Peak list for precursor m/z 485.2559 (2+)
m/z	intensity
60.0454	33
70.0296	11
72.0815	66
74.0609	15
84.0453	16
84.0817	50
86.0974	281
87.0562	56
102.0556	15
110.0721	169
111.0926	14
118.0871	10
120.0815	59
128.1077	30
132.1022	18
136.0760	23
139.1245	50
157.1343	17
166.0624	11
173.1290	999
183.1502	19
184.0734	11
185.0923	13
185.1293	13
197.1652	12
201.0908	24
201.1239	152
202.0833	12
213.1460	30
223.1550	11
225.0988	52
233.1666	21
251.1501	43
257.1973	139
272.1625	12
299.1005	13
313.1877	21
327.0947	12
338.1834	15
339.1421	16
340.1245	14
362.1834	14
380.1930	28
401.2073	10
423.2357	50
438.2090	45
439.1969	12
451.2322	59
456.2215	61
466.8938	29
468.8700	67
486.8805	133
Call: SIAELHNSV 95%
Mods: none; Calculated monoisotopic mass: 968.4927 Da; Share of listed intensity explained: 70%; Bond coverage: 5 of 8; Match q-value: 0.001; Precursor neutral mass: 968.497 Da
Peak annotations: a1 (60.05), Imm-V (72.08), Imm-E-18 (84.05), Imm-L/I (86.10), Imm-N (87.06), Imm-E (102.06), Imm-H (110.07), y1 (118.09), internal IA-28 (157.13), a2 (173.13), internal NS-18 (184.07), internal IA (185.13), b2 (201.12), internal NS (202.08), internal LH-28 (223.16), internal LH (251.15), b3 (272.16), internal HNS (339.14), internal ELH-18 (362.18), internal ELH (380.19), b4 (401.21), y4-18 (438.21), y4-17 (439.20), internal AELH (451.23), y4 (456.22)

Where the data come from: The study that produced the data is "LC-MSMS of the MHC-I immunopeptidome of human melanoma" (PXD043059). Species of origin: Homo sapiens. Recorded for this sample: extract: MHC class I immunoprecipitated peptides. Undigested sample; no protease applied. The mass spectrometer used for acquisition was orbitrap.